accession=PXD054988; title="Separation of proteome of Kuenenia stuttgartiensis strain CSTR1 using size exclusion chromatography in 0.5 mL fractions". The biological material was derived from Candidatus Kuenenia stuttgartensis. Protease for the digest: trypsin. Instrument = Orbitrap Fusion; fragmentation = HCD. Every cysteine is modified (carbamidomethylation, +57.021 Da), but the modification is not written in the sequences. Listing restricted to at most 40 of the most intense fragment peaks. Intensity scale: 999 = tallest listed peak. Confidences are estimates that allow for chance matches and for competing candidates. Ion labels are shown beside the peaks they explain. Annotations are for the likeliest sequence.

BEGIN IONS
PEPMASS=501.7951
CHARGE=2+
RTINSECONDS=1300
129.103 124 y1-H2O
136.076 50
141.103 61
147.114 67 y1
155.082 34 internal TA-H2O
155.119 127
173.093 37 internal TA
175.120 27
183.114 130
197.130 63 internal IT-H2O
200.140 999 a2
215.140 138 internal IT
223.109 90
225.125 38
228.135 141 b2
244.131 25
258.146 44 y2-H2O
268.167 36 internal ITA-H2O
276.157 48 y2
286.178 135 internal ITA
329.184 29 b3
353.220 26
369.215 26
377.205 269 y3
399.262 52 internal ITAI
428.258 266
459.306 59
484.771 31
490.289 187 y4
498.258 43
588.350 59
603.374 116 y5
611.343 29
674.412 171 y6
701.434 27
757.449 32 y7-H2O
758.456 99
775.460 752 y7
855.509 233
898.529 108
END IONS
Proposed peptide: NITAIITEK
How sure: 99%
PTMs: none
Molecular formula: C44H79N11O15
Precursor mass error: -0.1 ppm
Share of listed intensity explained: 69%
From protein: Methylthioribose-1-phosphate isomerase (mtnA, A0A2C9CD35)
Observed mass: 1001.576 Da
Order not shown by the fragments: N1-I2